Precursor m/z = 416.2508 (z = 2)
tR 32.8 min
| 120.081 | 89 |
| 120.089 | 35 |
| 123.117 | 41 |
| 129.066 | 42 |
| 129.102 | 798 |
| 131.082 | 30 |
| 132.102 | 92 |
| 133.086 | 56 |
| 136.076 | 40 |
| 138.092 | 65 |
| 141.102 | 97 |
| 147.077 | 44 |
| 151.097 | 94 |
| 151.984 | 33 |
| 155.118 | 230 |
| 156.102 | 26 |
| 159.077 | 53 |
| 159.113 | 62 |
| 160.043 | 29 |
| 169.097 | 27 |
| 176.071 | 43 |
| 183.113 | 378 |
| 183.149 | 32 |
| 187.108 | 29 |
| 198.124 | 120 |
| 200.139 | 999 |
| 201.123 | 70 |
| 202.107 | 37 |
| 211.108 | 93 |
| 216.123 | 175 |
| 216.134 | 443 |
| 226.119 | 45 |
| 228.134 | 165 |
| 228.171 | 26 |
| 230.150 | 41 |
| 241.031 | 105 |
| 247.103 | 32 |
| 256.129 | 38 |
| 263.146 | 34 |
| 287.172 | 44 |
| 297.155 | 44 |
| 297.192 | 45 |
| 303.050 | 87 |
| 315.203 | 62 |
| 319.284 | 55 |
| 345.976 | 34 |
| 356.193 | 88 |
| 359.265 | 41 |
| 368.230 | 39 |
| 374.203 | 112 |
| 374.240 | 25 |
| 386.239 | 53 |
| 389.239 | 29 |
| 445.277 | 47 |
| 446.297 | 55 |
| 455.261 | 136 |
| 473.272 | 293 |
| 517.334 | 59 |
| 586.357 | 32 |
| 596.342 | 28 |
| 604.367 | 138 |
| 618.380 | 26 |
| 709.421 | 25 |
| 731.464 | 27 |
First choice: NLSASKVL (confidence 85%)
Modified residues: none
Formula: C36H66N10O12
Precursor mass error: +1.1 ppm
Backbone bonds with an ion: 5 of 7
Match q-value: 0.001
Protein: Keratin, type I cytoskeletal 19 (KRT19, P08727)
Residues: 393-400
Neutral mass: 830.487 Da
Order not shown by the fragments: N1-L2, K6-V7
Fragment matches: 200.14 a2+ | 228.13 b2+ | 604.37 y6+ | 374.20 SASK internal | 211.11 b2-NH3+ | 132.10 y1+ | 315.20 SKV internal | 517.33 y5+ | 446.30 y4+ | 386.24 ASKV internal | 297.19 SKV-H2O internal | 287.17 a3+ | 297.16 b3-H2O+ | 359.27 y3+ | 586.36 y6-H2O+

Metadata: Taxonomy: Homo sapiens. The sample: material: organoid conditioned medium; treatment: forskolin; dose: 10 µM; time: 24 h secretion after 5 days differentiation; extract: 10 kDa filtrate, endogenous peptides. The digesting enzyme was trypsin. Setup: Q Exactive HF, HCD.